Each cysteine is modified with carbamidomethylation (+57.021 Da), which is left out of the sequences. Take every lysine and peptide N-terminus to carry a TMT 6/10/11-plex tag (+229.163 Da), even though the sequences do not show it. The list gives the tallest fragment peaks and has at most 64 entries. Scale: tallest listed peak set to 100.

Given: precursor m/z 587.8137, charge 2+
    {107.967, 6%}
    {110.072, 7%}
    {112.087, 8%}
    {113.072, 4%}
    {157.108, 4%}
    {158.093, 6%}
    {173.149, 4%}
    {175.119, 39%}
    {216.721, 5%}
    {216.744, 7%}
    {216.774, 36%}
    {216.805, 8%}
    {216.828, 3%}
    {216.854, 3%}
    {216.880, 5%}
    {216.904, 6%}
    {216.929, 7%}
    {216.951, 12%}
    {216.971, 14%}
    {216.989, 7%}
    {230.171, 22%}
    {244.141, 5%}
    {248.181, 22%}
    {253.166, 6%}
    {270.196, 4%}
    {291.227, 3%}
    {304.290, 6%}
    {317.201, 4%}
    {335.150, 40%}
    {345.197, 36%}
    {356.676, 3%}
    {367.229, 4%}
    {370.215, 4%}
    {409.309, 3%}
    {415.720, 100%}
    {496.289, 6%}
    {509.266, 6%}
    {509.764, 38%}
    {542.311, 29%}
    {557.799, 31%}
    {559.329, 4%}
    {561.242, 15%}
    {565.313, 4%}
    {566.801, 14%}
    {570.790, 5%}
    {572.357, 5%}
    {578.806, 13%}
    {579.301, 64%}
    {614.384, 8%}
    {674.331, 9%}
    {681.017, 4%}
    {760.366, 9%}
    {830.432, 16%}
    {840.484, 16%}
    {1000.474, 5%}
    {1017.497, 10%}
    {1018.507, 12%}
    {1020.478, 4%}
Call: DIRPECR - 0.75
Neutral mass: 1173.613 Da
Fragment ions:
415.720,y6++
579.301,prec-NH3++
335.150,y2
175.119,y1
345.197,b1
230.171,intact tag
840.484,b5
830.432,y6
561.242,y4
578.806,prec-H2O++
614.384,b3
112.087,immonium R-NH3
496.289,internal-IRPE
158.093,y1-NH3
157.108,y1-H2O
317.201,a1
270.196,internal-IR

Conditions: The sample derives from Rattus norvegicus. Digestion enzyme: trypsin. Instrument used: Q Exactive HF. Fragmentation used: HCD.